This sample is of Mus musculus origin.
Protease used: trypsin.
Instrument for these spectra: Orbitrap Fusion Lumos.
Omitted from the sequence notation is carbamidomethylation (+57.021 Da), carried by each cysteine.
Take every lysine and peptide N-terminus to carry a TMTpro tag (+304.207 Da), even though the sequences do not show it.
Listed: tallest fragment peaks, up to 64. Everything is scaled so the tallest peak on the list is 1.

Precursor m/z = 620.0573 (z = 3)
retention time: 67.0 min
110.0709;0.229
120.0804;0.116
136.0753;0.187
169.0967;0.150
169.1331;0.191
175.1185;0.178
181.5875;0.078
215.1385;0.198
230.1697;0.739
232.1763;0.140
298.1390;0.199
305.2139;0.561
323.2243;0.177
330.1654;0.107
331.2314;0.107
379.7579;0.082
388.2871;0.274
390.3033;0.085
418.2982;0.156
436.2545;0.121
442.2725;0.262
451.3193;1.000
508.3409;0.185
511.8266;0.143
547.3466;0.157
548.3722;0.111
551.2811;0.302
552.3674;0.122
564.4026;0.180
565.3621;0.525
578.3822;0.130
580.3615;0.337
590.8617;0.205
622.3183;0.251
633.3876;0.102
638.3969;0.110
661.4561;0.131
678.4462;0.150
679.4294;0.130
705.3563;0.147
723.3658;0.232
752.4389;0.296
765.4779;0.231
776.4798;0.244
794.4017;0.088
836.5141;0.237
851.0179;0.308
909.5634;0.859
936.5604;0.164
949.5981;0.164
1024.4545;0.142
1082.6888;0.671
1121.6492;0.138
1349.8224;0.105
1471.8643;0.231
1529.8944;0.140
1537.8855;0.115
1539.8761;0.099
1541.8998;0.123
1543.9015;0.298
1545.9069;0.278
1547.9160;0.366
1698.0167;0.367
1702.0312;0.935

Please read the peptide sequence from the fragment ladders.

The precursor sits at m/z 620.0573 with charge 3+, so the neutral mass is 1857.150 Da.

y ladder (C-terminus first), start = water + proton (19.018):
y1 451.3193: +432.3015 = K(+304.21)
y2 508.3409: +57.0216 = G
y3 565.3621: +57.0212 = G
y4 678.4462: +113.0841 = L/I
y5 765.4779: +87.0317 = S
y6 836.5141: +71.0362 = A
y7 949.5981: +113.0840 = L/I
y9 1121.6492: +172.0511 = a gap, perhaps D + G
Spacing between the final y ion and MH+: 736.51 = K(+304.21) with the terminal +304.21

So far the sequence reads K(172.0511 Da)LASLGGK, with masses in place of the unread parts. Each L may be isoleucine.

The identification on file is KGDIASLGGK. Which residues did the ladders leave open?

- GD: calculated 172.048, observed 172.0511
Its calculated mass is 1857.151 Da, and the precursor gives 1857.150.

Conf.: 0.99
Fragment annotation: 305.2139 -> cleaved tag; 451.3193 -> y1+; 508.3409 -> y2+; 511.8266 -> b4++; 547.3466 -> b5++; 565.3621 -> y3+; 590.8617 -> b6++; 638.3969 -> b7-H2O++; 678.4462 -> y4+; 765.4779 -> y5+; 836.5141 -> y6+; 909.5634 -> b3+; 949.5981 -> y7+; 1121.6492 -> y9+